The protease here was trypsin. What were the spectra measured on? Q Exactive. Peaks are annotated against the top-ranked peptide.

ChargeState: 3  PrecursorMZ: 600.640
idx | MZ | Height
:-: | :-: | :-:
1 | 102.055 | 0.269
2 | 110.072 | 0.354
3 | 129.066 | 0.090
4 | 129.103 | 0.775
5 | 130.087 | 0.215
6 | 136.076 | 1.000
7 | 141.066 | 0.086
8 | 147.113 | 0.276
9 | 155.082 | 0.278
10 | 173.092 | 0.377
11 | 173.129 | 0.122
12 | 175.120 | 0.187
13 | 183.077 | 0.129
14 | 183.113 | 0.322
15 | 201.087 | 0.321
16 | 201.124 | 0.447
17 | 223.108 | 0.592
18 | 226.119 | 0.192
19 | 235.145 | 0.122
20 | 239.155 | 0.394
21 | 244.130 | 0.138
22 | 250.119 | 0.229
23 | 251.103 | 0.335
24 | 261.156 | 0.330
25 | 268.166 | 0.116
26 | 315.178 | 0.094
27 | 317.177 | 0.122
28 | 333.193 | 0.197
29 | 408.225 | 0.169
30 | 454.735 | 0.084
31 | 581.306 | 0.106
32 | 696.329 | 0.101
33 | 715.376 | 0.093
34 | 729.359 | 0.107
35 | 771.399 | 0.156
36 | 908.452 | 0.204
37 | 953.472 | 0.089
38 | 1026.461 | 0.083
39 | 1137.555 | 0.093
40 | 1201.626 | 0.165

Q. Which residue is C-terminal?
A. Lysine (K).

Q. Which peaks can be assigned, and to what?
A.
- imm Y, 136.076
- y1-H2O, 129.103
- internal SY-CO, 223.108
- internal IS, 201.124
- a2, 173.092
- imm H, 110.072
- internal SY, 251.103
- y2, 261.156
- internal IS-H2O, 183.113
- b2, 201.087
- y1, 147.113
- a1, 102.055
- y1-NH3, 130.087
- y7, 908.452
- y3, 408.225
- y6, 771.399
- y2-NH3, 244.130
- b2-H2O, 183.077
- internal IS-CO, 173.129
- y9, 1137.555
- y7(2+), 454.735

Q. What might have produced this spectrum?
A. EAISYVTQHTYVFNK
Probability: 99%

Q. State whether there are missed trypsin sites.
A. Missed cleavages: none.